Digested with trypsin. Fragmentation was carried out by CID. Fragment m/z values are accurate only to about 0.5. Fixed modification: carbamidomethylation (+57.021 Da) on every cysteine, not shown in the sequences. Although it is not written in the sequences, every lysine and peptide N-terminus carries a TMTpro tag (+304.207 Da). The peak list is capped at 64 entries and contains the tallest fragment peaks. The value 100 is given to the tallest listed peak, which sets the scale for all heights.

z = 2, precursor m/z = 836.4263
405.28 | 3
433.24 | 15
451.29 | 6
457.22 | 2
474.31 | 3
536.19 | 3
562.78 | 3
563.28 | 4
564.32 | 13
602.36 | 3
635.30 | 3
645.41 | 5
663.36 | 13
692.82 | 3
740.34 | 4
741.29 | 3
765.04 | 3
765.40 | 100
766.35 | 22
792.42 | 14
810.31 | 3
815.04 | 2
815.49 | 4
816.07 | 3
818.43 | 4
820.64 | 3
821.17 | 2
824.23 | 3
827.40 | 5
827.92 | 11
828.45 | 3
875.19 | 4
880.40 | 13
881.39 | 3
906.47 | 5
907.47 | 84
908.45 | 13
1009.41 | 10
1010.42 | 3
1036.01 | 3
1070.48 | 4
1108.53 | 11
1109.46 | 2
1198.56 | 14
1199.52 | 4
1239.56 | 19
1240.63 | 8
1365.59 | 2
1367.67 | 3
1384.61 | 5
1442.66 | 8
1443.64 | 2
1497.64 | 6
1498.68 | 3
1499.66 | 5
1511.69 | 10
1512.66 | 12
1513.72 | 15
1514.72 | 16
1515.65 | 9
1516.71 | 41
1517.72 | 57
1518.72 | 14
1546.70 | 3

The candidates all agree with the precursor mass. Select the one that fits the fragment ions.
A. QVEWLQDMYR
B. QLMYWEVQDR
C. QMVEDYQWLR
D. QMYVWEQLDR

QMVEDYQWLR, candidate C.

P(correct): 0.99
Peak annotations:
a1 405.28
b1 433.24
y3-NH3 457.22
y3 474.31
b2 564.32
y4 602.36
a3 635.30
b3-H2O 645.41
b3 663.36
y5 765.40
y5 isotope 766.35
b4 792.42
prec-H2O++ 827.40
y6 880.40
y6 isotope 881.39
b5 907.47
b5 isotope 908.45
y7 1009.41
y7 isotope 1010.42
b6 1070.48
y8 1108.53
y8 isotope 1109.46
b7 1198.56
b7 isotope 1199.52
y9 1239.56
y9 isotope 1240.63
b8-NH3 1367.67
b8 1384.61
b9 1497.64
b9 isotope 1498.68